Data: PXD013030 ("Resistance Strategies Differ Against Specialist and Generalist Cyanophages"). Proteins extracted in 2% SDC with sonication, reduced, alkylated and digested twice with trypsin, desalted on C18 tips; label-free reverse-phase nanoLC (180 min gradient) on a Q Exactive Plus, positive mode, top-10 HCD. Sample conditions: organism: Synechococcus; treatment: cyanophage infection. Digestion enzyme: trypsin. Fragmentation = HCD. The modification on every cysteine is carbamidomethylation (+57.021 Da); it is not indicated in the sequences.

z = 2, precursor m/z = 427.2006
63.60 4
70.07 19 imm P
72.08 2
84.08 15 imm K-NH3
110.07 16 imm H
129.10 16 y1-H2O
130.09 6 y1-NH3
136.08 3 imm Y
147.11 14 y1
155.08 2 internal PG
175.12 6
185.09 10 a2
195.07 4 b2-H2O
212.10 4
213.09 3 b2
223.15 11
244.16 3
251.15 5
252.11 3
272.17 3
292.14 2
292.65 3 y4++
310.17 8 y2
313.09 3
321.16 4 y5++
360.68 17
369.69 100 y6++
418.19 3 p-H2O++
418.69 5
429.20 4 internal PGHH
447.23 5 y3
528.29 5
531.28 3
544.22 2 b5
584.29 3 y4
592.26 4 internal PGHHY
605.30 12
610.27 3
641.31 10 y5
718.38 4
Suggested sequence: DPGHHYK (prob. 99%)
PTMs: none
Chemical formula: C38H52N12O11
Backbone bonds with an ion: 6 of 6
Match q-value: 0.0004